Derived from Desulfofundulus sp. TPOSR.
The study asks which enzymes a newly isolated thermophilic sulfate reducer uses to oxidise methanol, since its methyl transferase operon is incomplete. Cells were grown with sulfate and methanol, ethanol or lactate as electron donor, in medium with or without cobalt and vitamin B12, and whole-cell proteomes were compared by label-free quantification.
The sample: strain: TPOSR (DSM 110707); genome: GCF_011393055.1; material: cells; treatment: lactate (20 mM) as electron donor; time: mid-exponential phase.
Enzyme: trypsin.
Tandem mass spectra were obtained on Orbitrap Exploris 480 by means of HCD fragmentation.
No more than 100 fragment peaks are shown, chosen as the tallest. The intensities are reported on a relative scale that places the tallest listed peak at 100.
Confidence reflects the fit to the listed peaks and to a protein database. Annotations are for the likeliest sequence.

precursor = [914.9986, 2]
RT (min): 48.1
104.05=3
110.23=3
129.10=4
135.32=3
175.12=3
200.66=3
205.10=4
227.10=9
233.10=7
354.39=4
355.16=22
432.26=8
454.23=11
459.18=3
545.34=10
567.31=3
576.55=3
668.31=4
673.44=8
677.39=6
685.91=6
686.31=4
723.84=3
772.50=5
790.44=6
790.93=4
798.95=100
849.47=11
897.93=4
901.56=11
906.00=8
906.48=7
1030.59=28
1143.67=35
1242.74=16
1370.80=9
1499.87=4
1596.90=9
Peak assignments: 175.12 (y1 +R); 432.26 (y4 +SGL); 545.34 (y5 +I); 673.44 (y6 +K); 772.50 (y7 +V); 901.56 (y8 +E); 1030.59 (y9 +E); 1143.67 (y10 +I); 1242.74 (y11 +V); 1370.80 (y12 +Q); 685.91 (y12 2+); 1596.90 (y14 +PE); 798.95 (y14 2+); 849.47 (y15 2+ +T); 233.10 (b2 +MT); 459.18 (b4 +PE); 686.31 (b6 +QV); 677.39 (y12-NH3 2+); 790.44 (y14-NH3 2+); 668.31 (b6-H2O); 205.10 (a2); 906.00 (parent-H2O 2+); 906.48 (parent-NH3 2+); 227.10 (int PE); 355.16 (int PEQ); 454.23 (int PEQV); 567.31 (int PEQVI); 104.05 (Imm-M)
Peptide: MTPEQVIEEVKISGLR
Assignment confidence: confident
Modified residues: none
Mass error: +3.4 ppm
Explained intensity: 91%
Bonds covered: 12 of 15
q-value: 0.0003
Precursor neutral mass: 1827.983 Da